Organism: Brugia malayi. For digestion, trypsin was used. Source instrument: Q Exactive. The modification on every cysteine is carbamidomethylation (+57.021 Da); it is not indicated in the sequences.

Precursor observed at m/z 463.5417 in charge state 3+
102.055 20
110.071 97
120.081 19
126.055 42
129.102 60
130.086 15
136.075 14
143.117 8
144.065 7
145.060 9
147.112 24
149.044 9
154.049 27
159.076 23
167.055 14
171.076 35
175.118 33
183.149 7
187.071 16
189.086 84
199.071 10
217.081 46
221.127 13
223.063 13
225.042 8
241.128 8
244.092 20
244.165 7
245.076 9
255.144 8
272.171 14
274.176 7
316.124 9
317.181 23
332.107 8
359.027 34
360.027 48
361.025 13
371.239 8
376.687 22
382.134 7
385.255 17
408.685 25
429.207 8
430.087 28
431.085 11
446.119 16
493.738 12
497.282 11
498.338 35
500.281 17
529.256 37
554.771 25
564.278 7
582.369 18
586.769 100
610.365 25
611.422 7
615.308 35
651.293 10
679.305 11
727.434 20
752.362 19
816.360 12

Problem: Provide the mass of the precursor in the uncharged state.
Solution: Subtract 1.00728 from the m/z and multiply the result by 3: 1387.603 Da.

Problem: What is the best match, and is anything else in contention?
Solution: {"SEDAGLHDELM[+15.9949]R": "firm"}

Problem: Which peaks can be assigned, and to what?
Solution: 175.118 is y1; 564.278 is y4; 679.305 is y5; 816.360 is y6; 408.685 is y6^2; 493.738 is y8^2; 529.256 is y9^2; 586.769 is y10^2; 651.293 is y11^2; 217.081 is b2; 332.107 is b3; 371.239 is y3-CH4SO; 500.281 is y4-CH4SO; 615.308 is y5-CH4SO; 752.362 is y6-CH4SO; 376.687 is y6-CH4SO^2; 554.771 is y10-CH4SO^2; 199.071 is b2-H2O; 189.086 is a2; 244.092 is int. DAG; 382.134 is int. HDE; 102.055 is imm. E; 110.071 is imm. H

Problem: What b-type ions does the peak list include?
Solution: b2 and b3.

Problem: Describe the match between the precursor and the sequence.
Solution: The theoretical m/z is 463.5419, which gives an error of -0.4 ppm.

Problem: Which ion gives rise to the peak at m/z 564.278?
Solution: Ion y4 is the peak at m/z 564.278: the last 4 residues (ELMR), charge 1+.

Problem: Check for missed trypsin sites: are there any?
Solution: Zero missed sites.